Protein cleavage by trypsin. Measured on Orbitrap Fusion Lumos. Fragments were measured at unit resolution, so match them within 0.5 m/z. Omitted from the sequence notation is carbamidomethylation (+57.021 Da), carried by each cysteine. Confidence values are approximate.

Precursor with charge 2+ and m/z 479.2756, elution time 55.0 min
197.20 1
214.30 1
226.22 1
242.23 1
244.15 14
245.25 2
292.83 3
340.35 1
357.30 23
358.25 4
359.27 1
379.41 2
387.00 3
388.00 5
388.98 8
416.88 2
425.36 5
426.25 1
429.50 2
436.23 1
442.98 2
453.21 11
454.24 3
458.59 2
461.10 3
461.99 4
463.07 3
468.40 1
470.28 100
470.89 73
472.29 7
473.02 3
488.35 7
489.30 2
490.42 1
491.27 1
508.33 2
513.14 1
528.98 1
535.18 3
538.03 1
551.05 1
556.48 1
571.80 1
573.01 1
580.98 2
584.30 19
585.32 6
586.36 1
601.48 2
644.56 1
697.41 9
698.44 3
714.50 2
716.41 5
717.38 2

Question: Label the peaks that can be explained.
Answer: y2 at 244.15, y4 at 488.35, y6 at 716.41, b4-NH3 at 453.21, b5-NH3 at 584.30, b6-NH3 at 697.41, y3 or b3 at 357.30, b4-NH3 M+1 at 454.24, y4 M+1 at 489.30, b5-NH3 M+1 at 585.32, y6 M+1 at 717.38

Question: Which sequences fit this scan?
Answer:
1. QLDLMLPK (0.98)